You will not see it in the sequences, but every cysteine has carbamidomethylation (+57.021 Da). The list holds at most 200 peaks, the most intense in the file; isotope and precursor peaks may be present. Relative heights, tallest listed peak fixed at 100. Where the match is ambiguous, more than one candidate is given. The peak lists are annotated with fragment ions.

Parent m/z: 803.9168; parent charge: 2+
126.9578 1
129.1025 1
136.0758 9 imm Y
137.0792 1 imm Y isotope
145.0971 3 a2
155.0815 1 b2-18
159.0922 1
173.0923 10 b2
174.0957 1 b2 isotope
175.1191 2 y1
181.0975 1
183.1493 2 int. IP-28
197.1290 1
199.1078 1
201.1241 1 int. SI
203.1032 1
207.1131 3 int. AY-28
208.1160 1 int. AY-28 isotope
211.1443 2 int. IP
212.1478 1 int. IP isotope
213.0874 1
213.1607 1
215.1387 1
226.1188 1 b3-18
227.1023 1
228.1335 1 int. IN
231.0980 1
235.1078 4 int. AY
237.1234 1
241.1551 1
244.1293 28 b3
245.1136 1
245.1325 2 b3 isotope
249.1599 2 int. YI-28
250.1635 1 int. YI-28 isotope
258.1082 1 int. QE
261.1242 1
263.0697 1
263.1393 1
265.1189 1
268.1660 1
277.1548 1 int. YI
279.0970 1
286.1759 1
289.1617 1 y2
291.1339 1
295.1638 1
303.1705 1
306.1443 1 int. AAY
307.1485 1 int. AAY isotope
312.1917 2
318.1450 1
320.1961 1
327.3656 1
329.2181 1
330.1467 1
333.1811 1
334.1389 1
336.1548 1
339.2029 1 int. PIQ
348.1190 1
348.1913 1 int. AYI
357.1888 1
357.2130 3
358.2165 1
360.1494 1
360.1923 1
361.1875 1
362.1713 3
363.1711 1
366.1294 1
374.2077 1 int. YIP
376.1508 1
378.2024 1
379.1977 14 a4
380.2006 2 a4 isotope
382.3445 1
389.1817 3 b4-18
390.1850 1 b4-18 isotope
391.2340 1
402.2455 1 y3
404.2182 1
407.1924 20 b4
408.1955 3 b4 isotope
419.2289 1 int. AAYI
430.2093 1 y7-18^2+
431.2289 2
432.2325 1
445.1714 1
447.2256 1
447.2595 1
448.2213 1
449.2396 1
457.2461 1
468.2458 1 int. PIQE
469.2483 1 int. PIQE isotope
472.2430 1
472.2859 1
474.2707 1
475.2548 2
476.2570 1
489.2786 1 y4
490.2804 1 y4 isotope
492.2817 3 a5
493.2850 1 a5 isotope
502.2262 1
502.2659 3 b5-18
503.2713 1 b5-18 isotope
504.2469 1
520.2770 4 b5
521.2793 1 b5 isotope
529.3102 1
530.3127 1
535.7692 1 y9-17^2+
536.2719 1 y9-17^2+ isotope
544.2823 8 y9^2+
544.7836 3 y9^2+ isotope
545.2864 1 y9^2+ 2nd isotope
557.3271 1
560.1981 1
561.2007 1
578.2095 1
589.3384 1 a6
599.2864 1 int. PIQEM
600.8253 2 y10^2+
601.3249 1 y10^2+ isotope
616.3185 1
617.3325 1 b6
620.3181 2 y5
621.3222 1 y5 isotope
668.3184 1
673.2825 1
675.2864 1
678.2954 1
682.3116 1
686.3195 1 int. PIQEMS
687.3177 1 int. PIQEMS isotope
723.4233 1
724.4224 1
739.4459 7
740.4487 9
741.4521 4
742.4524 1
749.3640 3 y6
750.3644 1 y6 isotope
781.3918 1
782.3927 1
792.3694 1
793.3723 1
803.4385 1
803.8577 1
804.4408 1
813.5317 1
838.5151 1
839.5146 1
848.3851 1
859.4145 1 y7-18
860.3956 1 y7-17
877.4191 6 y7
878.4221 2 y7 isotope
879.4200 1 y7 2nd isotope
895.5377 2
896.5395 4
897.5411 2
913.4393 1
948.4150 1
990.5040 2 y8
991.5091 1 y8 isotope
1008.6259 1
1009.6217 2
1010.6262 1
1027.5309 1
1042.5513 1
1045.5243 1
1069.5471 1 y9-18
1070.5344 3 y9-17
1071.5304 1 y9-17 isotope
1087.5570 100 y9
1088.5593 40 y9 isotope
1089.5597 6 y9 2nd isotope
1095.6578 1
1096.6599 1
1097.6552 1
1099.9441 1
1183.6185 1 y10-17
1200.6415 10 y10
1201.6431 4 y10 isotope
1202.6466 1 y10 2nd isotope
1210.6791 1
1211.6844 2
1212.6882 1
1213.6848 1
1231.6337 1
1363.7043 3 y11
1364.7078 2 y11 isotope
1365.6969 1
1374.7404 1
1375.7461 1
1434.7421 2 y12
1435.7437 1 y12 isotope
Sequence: TAAYIPIQEMSINR (confidence 99%)
Elemental formula: C70H115N19O22S | Calculated mass: 1605.8185 Da | Matched intensity: 80% | Bond coverage: 12 of 13 | Organism: Synechocystis sp. | Neutral mass: 1605.819 Da

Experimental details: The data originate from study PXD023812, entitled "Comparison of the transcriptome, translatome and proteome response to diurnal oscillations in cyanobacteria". Sample origin: Synechocystis sp. PCC 6803 substr. GT-I. Sample details: strain: PCC 6803 substrain GT-I; material: cells; medium: BG-11; setting: turbidostat photobioreactor, artificial day-night light regime, 7% CO2. The protease used was trypsin. Setup: Q Exactive HF, HCD.